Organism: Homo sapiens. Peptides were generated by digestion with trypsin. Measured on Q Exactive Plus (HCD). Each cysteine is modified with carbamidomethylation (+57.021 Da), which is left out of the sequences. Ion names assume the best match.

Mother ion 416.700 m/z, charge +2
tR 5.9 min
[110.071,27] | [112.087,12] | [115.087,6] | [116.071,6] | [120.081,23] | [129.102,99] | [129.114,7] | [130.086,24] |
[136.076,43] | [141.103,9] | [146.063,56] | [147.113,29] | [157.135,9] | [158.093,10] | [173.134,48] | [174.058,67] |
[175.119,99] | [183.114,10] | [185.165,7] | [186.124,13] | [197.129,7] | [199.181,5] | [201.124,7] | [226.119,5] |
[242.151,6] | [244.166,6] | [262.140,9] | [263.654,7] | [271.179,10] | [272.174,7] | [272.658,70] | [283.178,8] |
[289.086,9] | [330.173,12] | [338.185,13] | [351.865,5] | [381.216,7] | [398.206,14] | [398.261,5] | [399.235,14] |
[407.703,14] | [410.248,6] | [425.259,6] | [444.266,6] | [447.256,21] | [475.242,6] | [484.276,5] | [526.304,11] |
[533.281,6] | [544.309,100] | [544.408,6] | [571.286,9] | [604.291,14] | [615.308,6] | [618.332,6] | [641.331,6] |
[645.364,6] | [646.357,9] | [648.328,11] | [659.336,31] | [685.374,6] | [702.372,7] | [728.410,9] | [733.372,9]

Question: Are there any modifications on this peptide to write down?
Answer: Yes, namely acetylation on the N-terminus.

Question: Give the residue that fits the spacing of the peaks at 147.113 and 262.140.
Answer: The gap comes to 115.027. The residue that fits is aspartate (D), residue mass 115.027.

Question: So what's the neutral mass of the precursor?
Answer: Taking the proton mass 1.00728 off the m/z and then multiplying by 2 gives 831.385 Da.

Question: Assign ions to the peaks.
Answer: y1 +K = 147.113; y2 +D = 262.140; y4 +GK = 447.256; y5 +P = 544.309; y5 2+ = 272.658; y6 +D = 659.336; y6 2+ = 330.173; b1 +[+42.0106]-M = 174.058; b2 +D = 289.086; y1-H2O = 129.102; y1-NH3 = 130.086; y5-H2O = 526.304; y5-H2O 2+ = 263.654; y6-H2O = 641.331; a1 = 146.063; int(PGK) = 283.178; int(DPGK) = 398.206

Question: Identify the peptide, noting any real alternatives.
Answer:
* [+42.0106]-MDPGKDK (fairly confident, 90%)

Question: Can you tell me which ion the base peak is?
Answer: You are looking at y5 at m/z 544.309, which corresponds to the last 5 residues (PGKDK), charge 1+.

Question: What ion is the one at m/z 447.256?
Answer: Peak m/z 447.256 -> y4: the last 4 residues (GKDK), charge 1+.